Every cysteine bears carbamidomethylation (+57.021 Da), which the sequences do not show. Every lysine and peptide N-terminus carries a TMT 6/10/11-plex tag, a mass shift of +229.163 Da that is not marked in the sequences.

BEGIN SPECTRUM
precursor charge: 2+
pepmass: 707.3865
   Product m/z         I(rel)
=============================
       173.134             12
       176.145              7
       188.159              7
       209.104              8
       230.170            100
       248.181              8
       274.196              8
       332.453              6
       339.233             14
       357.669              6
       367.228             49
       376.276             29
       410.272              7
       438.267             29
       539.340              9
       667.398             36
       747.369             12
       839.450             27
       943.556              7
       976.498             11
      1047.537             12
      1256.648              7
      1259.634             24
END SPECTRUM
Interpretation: HAHGDQYK
Confidence in the match: very high, 99%
Also possible: nothing close
PTMs: only the fixed ones
Calculated mass: 1412.7566 Da
Error: +1.3 ppm
Share of listed intensity explained: 79%
Bonds covered: 6 of 7
Protein match: Isocitrate dehydrogenase [NADP], mitochondrial (IDH2, P48735)
Location: 173-180
Species: Homo sapiens
Residues the ladder does not order: G4-D5
Explained peaks:
376.276,y1+
539.340,y2+
667.398,y3+
839.450,y5+
976.498,y6+
1047.537,y7+
367.228,b1+
438.267,b2+
747.369,b5+
339.233,a1+
410.272,a2+
209.104,int(AH)
230.170,tag ion

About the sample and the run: organism=Homo sapiens. Experimental condition: material: secretome (cell culture supernatant). The proteins had been digested by trypsin. MS used: Q Exactive.